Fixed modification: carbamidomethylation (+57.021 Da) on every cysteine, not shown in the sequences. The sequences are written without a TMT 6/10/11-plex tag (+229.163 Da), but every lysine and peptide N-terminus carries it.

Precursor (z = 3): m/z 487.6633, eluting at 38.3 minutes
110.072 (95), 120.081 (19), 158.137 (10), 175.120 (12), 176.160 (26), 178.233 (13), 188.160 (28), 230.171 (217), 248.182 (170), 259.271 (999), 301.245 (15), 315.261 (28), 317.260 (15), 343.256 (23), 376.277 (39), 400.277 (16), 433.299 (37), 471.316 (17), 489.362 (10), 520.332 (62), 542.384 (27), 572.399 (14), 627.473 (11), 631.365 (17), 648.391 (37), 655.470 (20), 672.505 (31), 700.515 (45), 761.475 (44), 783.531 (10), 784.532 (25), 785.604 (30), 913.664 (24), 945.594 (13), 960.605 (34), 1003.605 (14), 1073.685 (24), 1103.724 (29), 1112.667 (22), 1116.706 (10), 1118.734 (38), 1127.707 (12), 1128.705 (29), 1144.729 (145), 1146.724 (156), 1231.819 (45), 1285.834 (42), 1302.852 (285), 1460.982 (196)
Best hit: LKLQSGK
Estimated confidence: probable
Other contenders: none found
Mods: only the fixed ones; Formula: C58[13C]12H124N13[15N]3O16; Monoisotopic mass: 1459.9695 Da; Precursor error: -1.0 ppm; Share of listed intensity explained: 25%; Bonds covered: 6 of 6; Protein match: Putative RNA methyltransferase YpsC (ypsC, P50840); Position in protein: 121-127
Matched peaks:
- 376.28: y1+ +K
- 433.30: y2+ +G
- 520.33: y3+ +S
- 648.39: y4+ +Q
- 761.48: y5+ +L
- 1118.73: y6+ +K
- 343.26: b1+ +L
- 700.52: b2+ +K
- 631.37: y4-NH3+
- 315.26: a1+
- 785.60: a3+
- 1460.98: parent+
- 230.17: intact tag

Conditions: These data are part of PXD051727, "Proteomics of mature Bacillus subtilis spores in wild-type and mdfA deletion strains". Species sampled: Bacillus subtilis PY79. Recorded for this sample: strain: PY79; material: mature spores; extract: high pH reversed-phase peptide fraction; fraction: 8. Digest: trypsin. Instrument of acquisition: Orbitrap Fusion.